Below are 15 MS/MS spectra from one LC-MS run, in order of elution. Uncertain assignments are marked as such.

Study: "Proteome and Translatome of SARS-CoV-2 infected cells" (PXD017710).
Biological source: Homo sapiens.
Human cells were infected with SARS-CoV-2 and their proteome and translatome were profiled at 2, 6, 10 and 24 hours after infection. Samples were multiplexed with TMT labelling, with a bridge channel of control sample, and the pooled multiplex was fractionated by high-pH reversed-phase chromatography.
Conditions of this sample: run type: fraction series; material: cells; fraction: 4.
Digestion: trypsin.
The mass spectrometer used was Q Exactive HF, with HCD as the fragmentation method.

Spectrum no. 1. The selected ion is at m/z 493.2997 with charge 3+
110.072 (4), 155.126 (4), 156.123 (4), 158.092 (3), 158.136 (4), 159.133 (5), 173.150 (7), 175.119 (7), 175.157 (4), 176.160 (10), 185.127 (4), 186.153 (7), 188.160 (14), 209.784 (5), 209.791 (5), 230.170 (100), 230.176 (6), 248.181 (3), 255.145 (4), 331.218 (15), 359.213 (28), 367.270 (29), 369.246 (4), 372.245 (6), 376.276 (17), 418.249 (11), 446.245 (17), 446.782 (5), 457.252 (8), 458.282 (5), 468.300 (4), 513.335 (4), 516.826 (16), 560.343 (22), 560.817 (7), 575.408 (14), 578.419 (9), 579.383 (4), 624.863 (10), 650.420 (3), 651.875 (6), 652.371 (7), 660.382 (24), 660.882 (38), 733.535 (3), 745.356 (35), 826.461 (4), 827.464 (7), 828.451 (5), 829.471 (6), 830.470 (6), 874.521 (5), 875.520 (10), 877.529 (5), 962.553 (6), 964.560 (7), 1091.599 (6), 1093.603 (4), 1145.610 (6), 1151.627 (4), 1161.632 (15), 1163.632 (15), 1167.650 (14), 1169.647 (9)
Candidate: (+229.16)-ESPSDK(+229.16)K(+229.16) - secure, 99%
Annotation: cleaved tag (230.170), a1 (331.218), b1 (359.213), y2 2+ (367.270), y1 (376.276), a2 (418.249), b2 (446.245), y4 2+ (468.300), y5 2+ (516.826), y6 2+ (560.343), y2 (733.535), b5 (745.356)

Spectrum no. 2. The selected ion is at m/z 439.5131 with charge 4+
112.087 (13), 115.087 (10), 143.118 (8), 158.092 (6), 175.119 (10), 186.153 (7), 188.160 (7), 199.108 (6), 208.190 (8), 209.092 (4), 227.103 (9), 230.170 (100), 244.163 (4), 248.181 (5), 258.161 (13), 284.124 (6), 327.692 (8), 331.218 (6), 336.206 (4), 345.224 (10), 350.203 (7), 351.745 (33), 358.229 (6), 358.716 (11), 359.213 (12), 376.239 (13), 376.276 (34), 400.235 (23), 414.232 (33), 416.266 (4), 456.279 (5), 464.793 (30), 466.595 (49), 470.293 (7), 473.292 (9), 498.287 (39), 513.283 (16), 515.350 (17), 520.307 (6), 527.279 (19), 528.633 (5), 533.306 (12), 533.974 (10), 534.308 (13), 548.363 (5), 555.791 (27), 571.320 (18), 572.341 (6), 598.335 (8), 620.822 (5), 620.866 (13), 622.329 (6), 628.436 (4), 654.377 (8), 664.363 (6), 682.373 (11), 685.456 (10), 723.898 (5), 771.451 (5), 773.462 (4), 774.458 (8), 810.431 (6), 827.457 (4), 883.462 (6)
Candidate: (+229.16)-ERPSQPEGLRK(+229.16) - secure, 99%
Annotation: immonium R-NH3 (112.087), int(PE-CO) (199.108), int(PE-H2O) (209.092), int(PE) (227.103), cleaved tag (230.170), b2 2+ (258.161), int(PEG) (284.124), a1 (331.218), b4 2+ (350.203), y4 2+ (351.745), b1 (359.213), y1 (376.276), b5 2+ (414.232), y5 2+ (416.266), y6-NH3 2+ (456.279), y6 2+ (464.793), b2-NH3 (498.287), y2-NH3 (515.350), y7-NH3 2+ (520.307), b7 2+ (527.279), b8 2+ (555.791), y8 2+ (572.341), y9 2+ (620.866), y3-NH3 (628.436), b4-NH3 (682.373), y4-NH3 (685.456), b5-NH3 (810.431), b5 (827.457)

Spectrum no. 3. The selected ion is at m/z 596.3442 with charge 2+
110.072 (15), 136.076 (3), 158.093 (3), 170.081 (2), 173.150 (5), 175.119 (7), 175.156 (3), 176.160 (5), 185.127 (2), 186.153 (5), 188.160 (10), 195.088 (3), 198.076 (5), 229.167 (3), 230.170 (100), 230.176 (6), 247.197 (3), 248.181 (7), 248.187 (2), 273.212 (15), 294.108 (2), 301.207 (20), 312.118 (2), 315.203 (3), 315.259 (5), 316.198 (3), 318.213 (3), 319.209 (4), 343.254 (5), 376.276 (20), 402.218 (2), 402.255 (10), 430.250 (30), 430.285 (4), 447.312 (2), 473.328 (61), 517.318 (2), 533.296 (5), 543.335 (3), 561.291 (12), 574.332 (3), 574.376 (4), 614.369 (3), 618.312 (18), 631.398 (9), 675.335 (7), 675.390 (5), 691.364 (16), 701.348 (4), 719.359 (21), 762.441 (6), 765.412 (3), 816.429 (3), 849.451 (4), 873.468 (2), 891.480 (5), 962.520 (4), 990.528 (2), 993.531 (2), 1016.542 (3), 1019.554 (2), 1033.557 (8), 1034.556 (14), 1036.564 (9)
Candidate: (+229.16)-AEMGTPK(+229.16) - secure, 99%
Annotation: cleaved tag (230.170), a1 (273.212), b1 (301.207), y1 (376.276), a2 (402.255), b2 (430.250), y2 (473.328), a3 (533.296), b3 (561.291), y3 (574.376), y4-NH3 (614.369), b4 (618.312), y4 (631.398), a5 (691.364), b5-H2O (701.348), b5 (719.359), y5 (762.441), y6-H2O (873.468), y6 (891.480)

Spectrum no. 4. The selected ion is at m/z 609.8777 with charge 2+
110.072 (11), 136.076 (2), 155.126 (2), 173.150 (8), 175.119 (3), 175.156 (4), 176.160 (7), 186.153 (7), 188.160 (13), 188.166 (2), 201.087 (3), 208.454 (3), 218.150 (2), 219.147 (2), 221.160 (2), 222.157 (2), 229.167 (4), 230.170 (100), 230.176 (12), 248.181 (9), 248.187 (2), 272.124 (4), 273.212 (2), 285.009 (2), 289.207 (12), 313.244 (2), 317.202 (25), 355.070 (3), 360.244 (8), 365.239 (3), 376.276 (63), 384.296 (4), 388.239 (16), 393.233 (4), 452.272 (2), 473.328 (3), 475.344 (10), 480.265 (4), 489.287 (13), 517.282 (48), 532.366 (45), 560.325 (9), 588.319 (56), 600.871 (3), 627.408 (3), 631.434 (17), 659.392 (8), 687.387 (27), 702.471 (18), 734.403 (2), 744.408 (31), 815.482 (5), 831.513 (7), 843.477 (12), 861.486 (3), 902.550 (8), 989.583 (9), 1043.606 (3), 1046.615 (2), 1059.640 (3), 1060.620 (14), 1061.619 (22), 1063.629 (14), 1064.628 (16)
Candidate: (+229.16)-SAEAVGVK(+229.16) - secure, 99%
Annotation: int(AE) (201.087), cleaved tag (230.170), int(AEA) (272.124), a1 (289.207), b1 (317.202), a2 (360.244), y1 (376.276), b2 (388.239), y2 (475.344), a3 (489.287), b3 (517.282), y3 (532.366), a4 (560.325), b4 (588.319), prec-H2O 2+ (600.871), y4 (631.434), a5 (659.392), b5 (687.387), y5 (702.471), b6 (744.408), a7 (815.482), y6 (831.513), b7 (843.477), y7 (902.550)

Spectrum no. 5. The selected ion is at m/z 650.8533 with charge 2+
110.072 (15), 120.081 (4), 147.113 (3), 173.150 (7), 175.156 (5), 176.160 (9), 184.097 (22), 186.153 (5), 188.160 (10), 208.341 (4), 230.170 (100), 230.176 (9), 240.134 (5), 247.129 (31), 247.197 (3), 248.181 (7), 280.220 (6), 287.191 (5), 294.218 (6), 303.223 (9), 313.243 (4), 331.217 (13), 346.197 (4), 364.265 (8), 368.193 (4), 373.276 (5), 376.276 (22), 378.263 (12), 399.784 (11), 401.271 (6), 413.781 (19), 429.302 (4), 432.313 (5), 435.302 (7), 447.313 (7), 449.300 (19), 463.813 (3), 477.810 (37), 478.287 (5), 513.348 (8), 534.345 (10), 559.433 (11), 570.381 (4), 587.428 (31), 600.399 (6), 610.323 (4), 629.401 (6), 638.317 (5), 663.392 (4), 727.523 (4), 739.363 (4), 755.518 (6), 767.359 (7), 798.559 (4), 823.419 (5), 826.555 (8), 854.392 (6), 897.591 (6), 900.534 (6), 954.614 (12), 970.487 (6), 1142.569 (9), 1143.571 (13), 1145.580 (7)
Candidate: (+229.16)-TFC(+57.02)ESAK(+229.16) - secure, 99%
Annotation: immonium F (120.081), cleaved tag (230.170), a1 (303.223), b1 (331.217), y1 (376.276), y2-H2O (429.302), y2 (447.313), b2 (478.287), y3 (534.345), a3 (610.323), b3 (638.317), y4 (663.392), a4 (739.363), b4 (767.359), y5 (823.419), b5 (854.392), y6 (970.487)

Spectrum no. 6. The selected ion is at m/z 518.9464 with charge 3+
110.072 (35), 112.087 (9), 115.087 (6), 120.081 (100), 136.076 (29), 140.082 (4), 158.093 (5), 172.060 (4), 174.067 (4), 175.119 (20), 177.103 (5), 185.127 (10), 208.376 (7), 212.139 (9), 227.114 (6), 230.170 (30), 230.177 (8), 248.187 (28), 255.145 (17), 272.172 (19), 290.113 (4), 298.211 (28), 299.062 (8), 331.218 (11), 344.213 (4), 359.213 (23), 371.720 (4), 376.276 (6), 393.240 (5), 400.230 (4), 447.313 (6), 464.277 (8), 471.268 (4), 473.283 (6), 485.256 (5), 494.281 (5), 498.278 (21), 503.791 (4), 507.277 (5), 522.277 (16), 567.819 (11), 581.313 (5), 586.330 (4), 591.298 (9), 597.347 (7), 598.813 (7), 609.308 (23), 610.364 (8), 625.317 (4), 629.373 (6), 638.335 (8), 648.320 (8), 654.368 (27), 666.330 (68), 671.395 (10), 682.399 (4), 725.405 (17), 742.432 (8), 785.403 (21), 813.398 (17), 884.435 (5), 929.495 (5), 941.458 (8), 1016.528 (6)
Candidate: (+229.16)-EYSGFAGVSRPR - secure, 99%
Annotation: immonium R-NH3 (112.087), immonium F (120.081), immonium Y (136.076), y1-NH3 (158.093), y1 (175.119), cleaved tag (230.170), y2-NH3 (255.145), y2 (272.172), a1 (331.218), b1 (359.213), y7 2+ (371.720), int(GVSR) (400.230), a2 (494.281), y4-NH3 (498.278), b2 (522.277), a3 (581.313), b3-H2O (591.298), y5-NH3 (597.347), y11 2+ (598.813), b3 (609.308), a4 (638.335), b4-H2O (648.320), y6-NH3 (654.368), b4 (666.330), y6 (671.395), y7-NH3 (725.405), y7 (742.432), a5 (785.403), b5 (813.398), b6 (884.435), y9-NH3 (929.495), b7 (941.458), y10-NH3 (1016.528)

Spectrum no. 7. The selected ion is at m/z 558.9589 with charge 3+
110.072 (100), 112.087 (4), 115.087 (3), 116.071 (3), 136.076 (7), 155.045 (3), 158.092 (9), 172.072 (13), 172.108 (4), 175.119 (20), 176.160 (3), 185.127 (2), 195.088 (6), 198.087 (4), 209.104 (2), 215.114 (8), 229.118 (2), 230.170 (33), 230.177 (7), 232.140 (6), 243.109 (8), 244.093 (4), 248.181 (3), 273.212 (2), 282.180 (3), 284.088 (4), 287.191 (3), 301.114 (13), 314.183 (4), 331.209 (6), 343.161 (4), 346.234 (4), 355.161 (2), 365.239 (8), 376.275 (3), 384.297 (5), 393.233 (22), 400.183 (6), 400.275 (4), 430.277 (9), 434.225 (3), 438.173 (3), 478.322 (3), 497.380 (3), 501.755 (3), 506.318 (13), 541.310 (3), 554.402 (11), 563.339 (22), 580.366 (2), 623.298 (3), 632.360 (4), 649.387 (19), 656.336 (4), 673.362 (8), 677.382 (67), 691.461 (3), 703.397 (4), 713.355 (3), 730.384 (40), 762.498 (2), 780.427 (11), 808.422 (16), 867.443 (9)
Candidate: (+229.16)-YIGNMHGNEVVGR - secure, 99%
Annotation: immonium H (110.072), immonium R-NH3 (112.087), immonium Y (136.076), y1-NH3 (158.092), int(GN) (172.072), y1 (175.119), int(HG) (195.088), y2-NH3 (215.114), int(EV) (229.118), cleaved tag (230.170), y2 (232.140), int(NE) (244.093), int(GNE) (301.114), y3-NH3 (314.183), y3 (331.209), int(NEV) (343.161), a1 (365.239), b1 (393.233), int(GNEV) (400.183), y4 (430.277), y8 2+ (434.225), int(HGNE) (438.173), a2 (478.322), b7 2+ (501.755), b2 (506.318), y5-H2O (541.310), b3 (563.339), b9 2+ (623.298), a4 (649.387), y6-NH3 (656.336), y6 (673.362), b4 (677.382), y7-NH3 (713.355), y7 (730.384), a5 (780.427), b5 (808.422), y8 (867.443)

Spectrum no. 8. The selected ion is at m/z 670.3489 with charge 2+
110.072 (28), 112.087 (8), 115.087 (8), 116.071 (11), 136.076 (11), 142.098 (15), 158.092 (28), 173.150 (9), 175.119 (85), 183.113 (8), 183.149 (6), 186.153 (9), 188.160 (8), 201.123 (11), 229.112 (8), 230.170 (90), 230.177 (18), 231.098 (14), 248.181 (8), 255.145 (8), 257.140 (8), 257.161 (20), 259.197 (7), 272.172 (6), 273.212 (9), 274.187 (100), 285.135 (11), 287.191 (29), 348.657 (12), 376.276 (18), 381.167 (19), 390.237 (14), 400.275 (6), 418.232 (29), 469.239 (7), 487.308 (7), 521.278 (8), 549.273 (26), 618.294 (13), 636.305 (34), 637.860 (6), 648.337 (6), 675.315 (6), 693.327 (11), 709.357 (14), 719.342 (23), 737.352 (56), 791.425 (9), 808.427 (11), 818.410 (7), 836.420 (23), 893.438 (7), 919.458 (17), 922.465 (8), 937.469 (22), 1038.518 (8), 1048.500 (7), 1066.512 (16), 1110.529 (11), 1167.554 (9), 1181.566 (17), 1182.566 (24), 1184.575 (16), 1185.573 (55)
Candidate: (+229.16)-GMMSTVTEVR - secure, 99%
Annotation: immonium R-NH3 (112.087), y1-NH3 (158.092), y1 (175.119), int(TV-H2O) (183.113), int(TV) (201.123), cleaved tag (230.170), int(TE) (231.098), y2-NH3 (257.161), a1 (259.197), y2 (274.187), b1 (287.191), a2 (390.237), b2 (418.232), a3 (521.278), b3 (549.273), b4-H2O (618.294), b4 (636.305), a5 (709.357), b5-H2O (719.342), b5 (737.352), y7 (791.425), a6 (808.427), b6-H2O (818.410), b6 (836.420), b7-H2O (919.458), y8 (922.465), b7 (937.469), a8 (1038.518), b8-H2O (1048.500), b8 (1066.512)

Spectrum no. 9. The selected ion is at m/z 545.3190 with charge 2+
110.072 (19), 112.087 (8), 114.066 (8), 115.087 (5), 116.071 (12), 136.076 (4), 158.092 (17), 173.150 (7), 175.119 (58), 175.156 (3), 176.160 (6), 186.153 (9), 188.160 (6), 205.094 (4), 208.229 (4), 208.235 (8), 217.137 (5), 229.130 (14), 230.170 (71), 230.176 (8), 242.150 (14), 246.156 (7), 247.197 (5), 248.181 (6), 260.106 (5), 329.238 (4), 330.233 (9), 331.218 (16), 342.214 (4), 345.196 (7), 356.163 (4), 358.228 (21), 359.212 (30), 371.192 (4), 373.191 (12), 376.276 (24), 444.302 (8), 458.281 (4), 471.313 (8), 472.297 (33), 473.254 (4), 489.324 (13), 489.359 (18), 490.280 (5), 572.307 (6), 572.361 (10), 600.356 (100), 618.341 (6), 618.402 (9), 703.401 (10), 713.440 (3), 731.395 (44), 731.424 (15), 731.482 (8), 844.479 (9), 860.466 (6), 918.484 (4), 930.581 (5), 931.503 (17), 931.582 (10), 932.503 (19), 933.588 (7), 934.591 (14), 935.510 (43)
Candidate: (+229.16)-EIQMLAR - secure, 99%
Annotation: immonium R-NH3 (112.087), y1-NH3 (158.092), y1 (175.119), y2-NH3 (229.130), cleaved tag (230.170), int(IQ) (242.150), y2 (246.156), int(QM) (260.106), a1 (331.218), y3-NH3 (342.214), b1 (359.212), int(IQM) (373.191), a2 (444.302), b2 (472.297), y4-NH3 (473.254), y4 (490.280), a3 (572.361), b3 (600.356), y5 (618.341), a4 (703.401), b4 (731.395), y6 (731.424), b5 (844.479)

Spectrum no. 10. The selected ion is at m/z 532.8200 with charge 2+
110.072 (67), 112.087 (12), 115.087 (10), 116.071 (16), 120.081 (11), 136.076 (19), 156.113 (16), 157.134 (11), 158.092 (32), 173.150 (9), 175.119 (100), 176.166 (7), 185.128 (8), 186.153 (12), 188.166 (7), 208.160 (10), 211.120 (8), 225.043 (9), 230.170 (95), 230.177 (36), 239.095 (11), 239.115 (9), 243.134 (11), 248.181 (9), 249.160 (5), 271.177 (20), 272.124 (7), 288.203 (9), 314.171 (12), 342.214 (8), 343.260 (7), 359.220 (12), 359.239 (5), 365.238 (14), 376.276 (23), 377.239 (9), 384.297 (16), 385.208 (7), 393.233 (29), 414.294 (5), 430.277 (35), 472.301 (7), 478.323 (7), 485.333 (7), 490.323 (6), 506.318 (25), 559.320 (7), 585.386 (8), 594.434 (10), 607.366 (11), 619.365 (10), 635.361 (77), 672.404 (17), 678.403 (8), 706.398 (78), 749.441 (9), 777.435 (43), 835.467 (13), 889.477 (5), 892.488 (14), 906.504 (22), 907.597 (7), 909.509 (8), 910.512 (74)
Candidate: (+229.16)-YLEAAIR - favoured, 80%; else (+229.16)-YLEAALR - outside chance, 10%; else (+229.16)-YIEAAIR - outside chance, 10%
Mass alone cannot separate the I and L versions.
Annotation for the leading candidate: immonium R-NH3 (112.087), immonium Y (136.076), int(AI-CO) (157.134), y1-NH3 (158.092), y1 (175.119), int(AI) (185.128), cleaved tag (230.170), int(LE) (243.134), y2-NH3 (271.177), int(EAA) (272.124), y2 (288.203), int(LEA) (314.171), y3-NH3 (342.214), y3 (359.239), a1 (365.238), int(LEAA) (385.208), b1 (393.233), y4 (430.277), a2 (478.323), b2 (506.318), y5 (559.320), a3 (607.366), b3 (635.361), y6 (672.404), a4 (678.403), b4 (706.398), a5 (749.441), b5 (777.435)

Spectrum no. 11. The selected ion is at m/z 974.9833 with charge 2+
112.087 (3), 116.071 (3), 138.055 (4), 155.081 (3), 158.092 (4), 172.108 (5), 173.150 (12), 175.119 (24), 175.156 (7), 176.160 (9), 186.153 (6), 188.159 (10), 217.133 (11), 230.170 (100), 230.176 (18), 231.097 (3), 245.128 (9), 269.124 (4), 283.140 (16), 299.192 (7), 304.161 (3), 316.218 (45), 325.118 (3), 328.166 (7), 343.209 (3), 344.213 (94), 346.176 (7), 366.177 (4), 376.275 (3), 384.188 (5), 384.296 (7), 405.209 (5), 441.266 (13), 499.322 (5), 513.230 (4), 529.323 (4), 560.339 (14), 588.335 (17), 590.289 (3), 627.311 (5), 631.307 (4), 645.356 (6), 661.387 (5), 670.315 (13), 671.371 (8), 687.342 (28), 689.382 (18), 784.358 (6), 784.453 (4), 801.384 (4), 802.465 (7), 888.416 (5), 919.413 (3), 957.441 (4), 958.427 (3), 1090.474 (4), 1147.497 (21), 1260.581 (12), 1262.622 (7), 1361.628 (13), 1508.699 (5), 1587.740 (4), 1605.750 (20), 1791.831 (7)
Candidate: (+229.16)-NPFTLGDSSNPGQTER - secure, 99%
Annotation: immonium R-NH3 (112.087), int(PG) (155.081), y1-NH3 (158.092), y1 (175.119), int(PF-CO) (217.133), cleaved tag (230.170), int(TE) (231.097), int(PF) (245.128), int(NPG) (269.124), int(PGQ) (283.140), y2 (304.161), a1 (316.218), int(PFT-H2O) (328.166), b1 (344.213), int(PFT) (346.176), int(PGQT) (384.188), y3 (405.209), b2 (441.266), int(PGQTE) (513.230), a3 (560.339), b3 (588.335), y5 (590.289), int(PFTLGD) (631.307), a4 (661.387), y6-NH3 (670.315), b4-H2O (671.371), y6 (687.342), b4 (689.382), y7-NH3 (784.358), b5-H2O (784.453), y7 (801.384), b5 (802.465), y8 (888.416), y9-H2O (957.441), y9-NH3 (958.427), y10 (1090.474), y11 (1147.497), y12 (1260.581), b10 (1262.622), y13 (1361.628), y14 (1508.699), y15-H2O (1587.740), y15 (1605.750)

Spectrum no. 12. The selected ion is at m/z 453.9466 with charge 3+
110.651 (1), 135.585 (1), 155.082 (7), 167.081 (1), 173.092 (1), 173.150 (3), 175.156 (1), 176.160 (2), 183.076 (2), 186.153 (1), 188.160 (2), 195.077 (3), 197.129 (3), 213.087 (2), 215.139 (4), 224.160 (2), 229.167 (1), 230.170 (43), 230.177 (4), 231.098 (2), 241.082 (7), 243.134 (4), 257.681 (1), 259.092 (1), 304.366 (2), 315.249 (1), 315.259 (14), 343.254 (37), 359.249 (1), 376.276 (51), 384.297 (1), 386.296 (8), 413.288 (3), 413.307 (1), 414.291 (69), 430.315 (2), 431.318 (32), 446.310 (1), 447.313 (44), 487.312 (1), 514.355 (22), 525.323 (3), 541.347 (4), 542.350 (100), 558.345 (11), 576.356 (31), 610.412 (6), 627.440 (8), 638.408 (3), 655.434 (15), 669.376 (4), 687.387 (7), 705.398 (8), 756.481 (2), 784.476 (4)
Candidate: (+229.16)-LAQLEEAK(+229.16) - secure, 99%
Annotation: int(LE-CO) (215.139), y2 2+ (224.160), cleaved tag (230.170), int(EE-CO) (231.098), int(EE-H2O) (241.082), int(LE) (243.134), int(EE) (259.092), a1 (315.259), b1 (343.254), y1-NH3 (359.249), y1 (376.276), a2 (386.296), b2 (414.291), y2 (447.313), a3 (514.355), b3-NH3 (525.323), b3 (542.350), y3-H2O (558.345), y3 (576.356), a4 (627.440), b4-NH3 (638.408), b4 (655.434), y4-H2O (687.387), y4 (705.398), a5 (756.481), b5 (784.476)

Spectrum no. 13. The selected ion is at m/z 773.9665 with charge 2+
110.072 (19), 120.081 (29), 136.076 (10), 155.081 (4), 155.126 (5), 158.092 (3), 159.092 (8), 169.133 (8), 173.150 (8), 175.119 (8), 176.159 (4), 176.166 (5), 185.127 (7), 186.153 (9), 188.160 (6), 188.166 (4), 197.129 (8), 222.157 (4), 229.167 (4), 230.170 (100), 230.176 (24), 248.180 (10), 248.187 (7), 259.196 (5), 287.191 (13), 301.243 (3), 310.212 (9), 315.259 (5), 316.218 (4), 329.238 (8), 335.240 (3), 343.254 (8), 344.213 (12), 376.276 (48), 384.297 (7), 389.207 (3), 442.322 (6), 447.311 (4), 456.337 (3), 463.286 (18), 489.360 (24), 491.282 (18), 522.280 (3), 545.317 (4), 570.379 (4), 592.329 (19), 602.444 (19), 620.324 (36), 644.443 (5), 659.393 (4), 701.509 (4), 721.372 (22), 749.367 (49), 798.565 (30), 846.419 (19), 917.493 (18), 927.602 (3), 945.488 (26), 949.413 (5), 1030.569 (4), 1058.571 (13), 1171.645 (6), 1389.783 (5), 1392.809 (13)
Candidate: (+229.16)-GGFEEPVLLK(+229.16) - secure, 99%
Annotation: immonium F (120.081), int(PV-CO) (169.133), int(PV) (197.129), cleaved tag (230.170), a1 (259.196), b1 (287.191), int(PVL) (310.212), a2 (316.218), b2 (344.213), y1 (376.276), a3 (463.286), y2 (489.360), b3 (491.282), a4 (592.329), y3 (602.444), b4 (620.324), y4 (701.509), a5 (721.372), b5 (749.367), y5 (798.565), b6 (846.419), a7 (917.493), y6 (927.602), b7 (945.488), b8 (1058.571), b9 (1171.645)

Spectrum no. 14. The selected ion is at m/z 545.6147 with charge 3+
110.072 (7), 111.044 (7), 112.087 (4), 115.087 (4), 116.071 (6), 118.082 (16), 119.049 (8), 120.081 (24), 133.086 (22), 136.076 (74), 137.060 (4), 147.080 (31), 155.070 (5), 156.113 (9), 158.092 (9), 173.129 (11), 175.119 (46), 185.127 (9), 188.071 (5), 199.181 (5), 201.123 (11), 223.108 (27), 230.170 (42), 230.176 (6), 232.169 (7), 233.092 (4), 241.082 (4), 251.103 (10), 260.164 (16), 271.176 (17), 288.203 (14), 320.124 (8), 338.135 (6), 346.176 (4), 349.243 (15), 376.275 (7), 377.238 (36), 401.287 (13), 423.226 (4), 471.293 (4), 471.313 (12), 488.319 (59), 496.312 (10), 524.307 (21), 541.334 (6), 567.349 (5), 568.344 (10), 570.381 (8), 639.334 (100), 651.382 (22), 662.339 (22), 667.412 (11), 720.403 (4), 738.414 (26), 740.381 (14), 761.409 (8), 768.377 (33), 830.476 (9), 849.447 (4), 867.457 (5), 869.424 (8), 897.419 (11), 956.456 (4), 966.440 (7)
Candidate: (+229.16)-FFDEESYSLLR - secure, 99%
Annotation: immonium R-NH3 (112.087), immonium F (120.081), immonium Y (136.076), y1-NH3 (158.092), int(SL-CO) (173.129), y1 (175.119), int(SL) (201.123), int(SY-CO) (223.108), cleaved tag (230.170), int(SY-H2O) (233.092), int(SY) (251.103), y2-NH3 (271.176), y2 (288.203), int(SYS-H2O) (320.124), int(SYS) (338.135), a1 (349.243), b1 (377.238), y3 (401.287), y4-NH3 (471.293), y4 (488.319), a2 (496.312), b2 (524.307), b3 (639.334), y5 (651.382), y6-H2O (720.403), y6 (738.414), a4 (740.381), b4 (768.377), y7-H2O (849.447), y7 (867.457), a5 (869.424), b5 (897.419), b6-H2O (966.440)

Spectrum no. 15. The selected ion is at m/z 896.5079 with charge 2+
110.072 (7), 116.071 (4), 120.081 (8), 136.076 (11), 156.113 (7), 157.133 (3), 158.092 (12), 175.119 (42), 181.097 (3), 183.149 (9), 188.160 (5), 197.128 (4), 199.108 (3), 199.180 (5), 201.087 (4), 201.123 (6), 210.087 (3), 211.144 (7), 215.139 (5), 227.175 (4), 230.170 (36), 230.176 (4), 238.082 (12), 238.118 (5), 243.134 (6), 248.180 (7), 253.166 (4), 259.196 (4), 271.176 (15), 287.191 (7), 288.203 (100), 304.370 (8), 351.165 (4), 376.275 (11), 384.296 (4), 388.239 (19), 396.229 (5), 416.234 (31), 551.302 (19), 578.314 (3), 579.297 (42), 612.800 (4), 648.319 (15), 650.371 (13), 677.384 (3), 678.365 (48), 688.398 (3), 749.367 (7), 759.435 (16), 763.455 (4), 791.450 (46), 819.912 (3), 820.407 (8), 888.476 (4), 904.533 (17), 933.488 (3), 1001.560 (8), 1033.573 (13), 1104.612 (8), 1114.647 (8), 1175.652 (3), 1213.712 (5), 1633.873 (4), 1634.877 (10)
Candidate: (+229.16)-GEYVLLEAALTDLR - secure, 99%
Annotation: immonium Y (136.076), y1-NH3 (158.092), y1 (175.119), int(LT-H2O) (197.128), int(LL-CO) (199.180), int(EA) (201.087), int(LT) (215.139), int(LL) (227.175), cleaved tag (230.170), int(LE) (243.134), a1 (259.196), y2-NH3 (271.176), b1 (287.191), y2 (288.203), a2 (388.239), b2 (416.234), a3 (551.302), b3 (579.297), a4 (650.371), b4 (678.365), y6 (688.398), y7 (759.435), a5 (763.455), b5 (791.450), y8 (888.476), b6 (904.533), y9 (1001.560), b7 (1033.573), b8 (1104.612), y10 (1114.647), b9 (1175.652), y11 (1213.712)